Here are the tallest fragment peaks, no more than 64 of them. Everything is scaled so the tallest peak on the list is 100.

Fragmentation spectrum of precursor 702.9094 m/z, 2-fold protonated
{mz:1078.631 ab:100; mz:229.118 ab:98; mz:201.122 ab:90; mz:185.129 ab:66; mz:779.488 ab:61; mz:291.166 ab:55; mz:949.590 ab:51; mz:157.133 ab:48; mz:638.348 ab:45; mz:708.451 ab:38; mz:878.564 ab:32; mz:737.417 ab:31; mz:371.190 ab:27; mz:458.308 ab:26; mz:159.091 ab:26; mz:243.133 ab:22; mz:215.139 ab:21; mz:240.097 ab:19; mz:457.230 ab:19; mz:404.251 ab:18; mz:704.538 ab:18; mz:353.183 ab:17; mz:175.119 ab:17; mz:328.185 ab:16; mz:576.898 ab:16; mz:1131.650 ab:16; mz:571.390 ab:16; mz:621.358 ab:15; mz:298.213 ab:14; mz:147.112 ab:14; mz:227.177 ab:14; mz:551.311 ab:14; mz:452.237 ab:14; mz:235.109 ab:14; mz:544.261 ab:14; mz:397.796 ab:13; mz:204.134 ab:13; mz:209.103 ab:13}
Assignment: ALLEQLVSFLSGK
P(correct): 99%
PTMs: none | Formula: C65H109N15O19 | Calculated monoisotopic mass: 1403.8024 Da | Mass error: +1.3 ppm | Cleavages seen: 9 of 12 | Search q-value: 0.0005 | Stretches of unproven order: A1-L2, E4-L6
Annotation:
ion	m/z
y(1)	147.112
a(2)	157.133
b(2)	185.129
y(2)	204.134
y(3)	291.166
b(3)	298.213
internal LEQ-H2O	353.183
internal LEQ	371.190
y(4)	404.251
y(5)	551.311
y(6)	638.348
y(7)	737.417

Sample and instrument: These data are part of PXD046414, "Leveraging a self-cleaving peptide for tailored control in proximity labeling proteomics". This one is from Homo sapiens. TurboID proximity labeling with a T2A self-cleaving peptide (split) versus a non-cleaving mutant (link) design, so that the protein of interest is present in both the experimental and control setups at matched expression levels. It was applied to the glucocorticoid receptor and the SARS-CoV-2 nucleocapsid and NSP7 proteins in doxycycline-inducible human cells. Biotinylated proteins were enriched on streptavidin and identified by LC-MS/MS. Sample details: material: cells; extract: streptavidin pull-down of biotinylated proteins. Proteins were digested with trypsin. Instrument of acquisition: Q Exactive HF. Fragments with a clear isotope pattern were recalculated as singly charged ions.